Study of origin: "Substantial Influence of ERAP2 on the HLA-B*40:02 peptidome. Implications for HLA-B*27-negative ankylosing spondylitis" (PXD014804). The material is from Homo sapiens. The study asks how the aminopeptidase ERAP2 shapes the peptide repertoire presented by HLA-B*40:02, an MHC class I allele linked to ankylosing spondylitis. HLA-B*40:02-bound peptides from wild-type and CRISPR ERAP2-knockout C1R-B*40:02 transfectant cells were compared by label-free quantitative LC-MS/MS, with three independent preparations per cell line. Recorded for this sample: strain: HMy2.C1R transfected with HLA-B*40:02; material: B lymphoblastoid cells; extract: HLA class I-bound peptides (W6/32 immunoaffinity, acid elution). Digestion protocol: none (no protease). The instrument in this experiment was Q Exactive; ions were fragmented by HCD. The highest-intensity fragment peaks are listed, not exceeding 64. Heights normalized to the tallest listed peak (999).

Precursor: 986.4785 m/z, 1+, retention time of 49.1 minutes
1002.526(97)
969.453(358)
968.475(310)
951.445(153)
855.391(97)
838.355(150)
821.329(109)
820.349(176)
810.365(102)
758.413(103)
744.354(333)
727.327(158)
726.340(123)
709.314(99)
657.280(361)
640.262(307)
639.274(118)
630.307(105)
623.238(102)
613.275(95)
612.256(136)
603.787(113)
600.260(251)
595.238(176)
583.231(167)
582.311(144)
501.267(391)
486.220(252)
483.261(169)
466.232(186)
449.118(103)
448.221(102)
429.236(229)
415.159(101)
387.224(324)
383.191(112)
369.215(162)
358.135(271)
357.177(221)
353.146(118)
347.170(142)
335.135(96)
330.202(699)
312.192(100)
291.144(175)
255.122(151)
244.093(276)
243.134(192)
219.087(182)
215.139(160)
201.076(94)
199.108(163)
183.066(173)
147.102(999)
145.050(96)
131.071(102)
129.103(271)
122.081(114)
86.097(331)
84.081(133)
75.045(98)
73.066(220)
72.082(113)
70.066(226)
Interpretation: IENENGPTL
Confidence: very high
Chemical formula: C41H67N11O17
Monoisotopic mass: 985.4716 Da
Matched intensity: 55%
Bond coverage: 6 of 8
Source protein: Ligand of Numb protein X 2 (LNX2, Q8N448)
Organism: Homo sapiens
Precursor neutral mass: 985.471 Da
Stretches of unproven order: I1-E2, P7-T8
Labelled peaks: 330.202 -> y3, 501.267 -> y5, 657.280 -> b6, 969.453 -> precursor-NH3, 744.354 -> y7, 86.097 -> L/I immonium, 387.224 -> y4, 968.475 -> precursor-H2O, 640.262 -> b6-NH3, 244.093 -> int EN, 358.135 -> int NEN, 486.220 -> b4, 600.260 -> b5, 70.066 -> P immonium, 357.177 -> b3, 243.134 -> b2, 483.261 -> y5-H2O, 583.231 -> b5-NH3, 199.108 -> int PT, 369.215 -> y4-H2O, 215.139 -> a2, 727.327 -> y7-NH3, 838.355 -> b8-NH3, 726.340 -> y7-H2O, 639.274 -> b6-H2O, 630.307 -> y6, 415.159 -> int NENG, 312.192 -> y3-H2O, 855.391 -> b8